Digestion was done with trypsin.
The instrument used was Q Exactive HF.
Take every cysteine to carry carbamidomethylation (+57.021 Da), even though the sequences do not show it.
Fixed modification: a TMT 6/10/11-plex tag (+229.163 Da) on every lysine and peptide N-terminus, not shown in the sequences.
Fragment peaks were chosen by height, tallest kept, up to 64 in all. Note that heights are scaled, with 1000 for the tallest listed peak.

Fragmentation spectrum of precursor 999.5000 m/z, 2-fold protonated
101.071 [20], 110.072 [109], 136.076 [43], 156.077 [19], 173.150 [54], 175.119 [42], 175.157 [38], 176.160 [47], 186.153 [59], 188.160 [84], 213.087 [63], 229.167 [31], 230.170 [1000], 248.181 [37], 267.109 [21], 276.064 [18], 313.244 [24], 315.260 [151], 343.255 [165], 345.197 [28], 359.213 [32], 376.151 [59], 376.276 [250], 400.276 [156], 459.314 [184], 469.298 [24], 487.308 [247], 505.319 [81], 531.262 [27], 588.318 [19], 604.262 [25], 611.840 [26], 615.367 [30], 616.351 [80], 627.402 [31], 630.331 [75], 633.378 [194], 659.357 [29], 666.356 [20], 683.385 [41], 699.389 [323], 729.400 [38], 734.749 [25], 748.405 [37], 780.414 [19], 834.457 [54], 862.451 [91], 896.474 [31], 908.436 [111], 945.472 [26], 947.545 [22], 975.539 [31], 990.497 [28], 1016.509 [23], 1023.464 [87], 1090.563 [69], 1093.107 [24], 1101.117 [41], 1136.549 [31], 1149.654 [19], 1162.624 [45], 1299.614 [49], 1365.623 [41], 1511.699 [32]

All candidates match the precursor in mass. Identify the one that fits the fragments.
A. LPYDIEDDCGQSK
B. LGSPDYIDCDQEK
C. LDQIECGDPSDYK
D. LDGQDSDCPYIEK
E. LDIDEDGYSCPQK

The answer is B, LGSPDYIDCDQEK.

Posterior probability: 99%
Peak identities:
376.276 → y1
505.319 → y2
633.378 → y3
748.405 → y4
908.436 → y5
1023.464 → y6
1136.549 → y7
1299.614 → y8
1511.699 → y10
343.255 → b1
400.276 → b2
487.308 → b3
699.389 → b5
862.451 → b6
975.539 → b7
1090.563 → b8
1365.623 → b10
615.367 → y3-H2O
616.351 → y3-NH3
469.298 → b3-H2O
315.260 → a1
459.314 → a3
834.457 → a6
947.545 → a7
990.497 → precursor-H2O 2+
213.087 → internal PD
276.064 → internal DC
376.151 → internal PDY
604.262 → internal PDYID
101.071 → imm(Q)
136.076 → imm(Y)
230.170 → whole tag
Probably co-isolated: DGEVVSEATQQQHEVL, 2+, precursor 999.51. Ions: b3 531.262, b4 630.331, b5 729.400, b7 945.472, b8 1016.509